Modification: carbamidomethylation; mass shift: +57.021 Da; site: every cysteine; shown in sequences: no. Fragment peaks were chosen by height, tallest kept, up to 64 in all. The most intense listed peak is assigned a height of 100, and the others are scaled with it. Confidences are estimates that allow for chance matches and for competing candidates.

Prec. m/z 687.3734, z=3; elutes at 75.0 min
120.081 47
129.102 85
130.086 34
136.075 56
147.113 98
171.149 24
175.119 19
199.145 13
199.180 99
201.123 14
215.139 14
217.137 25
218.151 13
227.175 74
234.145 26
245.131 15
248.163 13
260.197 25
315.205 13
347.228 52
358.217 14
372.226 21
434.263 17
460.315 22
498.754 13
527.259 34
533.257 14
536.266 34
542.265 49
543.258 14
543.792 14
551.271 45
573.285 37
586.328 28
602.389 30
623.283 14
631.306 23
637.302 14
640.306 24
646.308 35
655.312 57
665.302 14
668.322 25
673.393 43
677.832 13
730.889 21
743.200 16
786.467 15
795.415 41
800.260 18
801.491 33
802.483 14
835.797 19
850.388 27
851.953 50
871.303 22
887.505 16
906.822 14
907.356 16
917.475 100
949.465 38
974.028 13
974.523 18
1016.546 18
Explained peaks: 147.113 (y1 +K), 234.145 (y2 +S), 347.228 (y3 +L), 434.263 (y4 +S), 730.889 (y14 2+), 795.415 (y15 2+ +E), 851.953 (y16 2+ +L), 917.475 (y17 2+ +M), 974.028 (y18 2+ +L), 227.175 (b2 +LL), 358.217 (b3 +M), 129.102 (y1-H2O), 130.086 (y1-NH3), 199.180 (a2), 974.523 (y18 2+ isotope)
Match: LLMLELDRATEGNVASLSK
How sure: 99%
Alternatives: none
Modifications: none; Formula: C88H154N24O30S; Error: +0.0 ppm; Protein: ferroxidase (f5, A0A8C4P120); Taxon: Dicentrarchus labrax; Observed mass: 2059.098 Da; Order not fixed by the main ion series: L6-A15

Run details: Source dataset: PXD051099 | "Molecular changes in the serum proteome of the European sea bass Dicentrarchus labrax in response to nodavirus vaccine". Material from Dicentrarchus labrax was analysed. Serum proteins run briefly into SDS-PAGE, excised as a single band, trypsin digested; peptides separated by reverse-phase nanoLC (Vanquish Neo) and analysed label-free on an Orbitrap Exploris 480. Sample details: material: blood serum. The digest was prepared with trypsin. For these measurements the instrument was Orbitrap Exploris 480.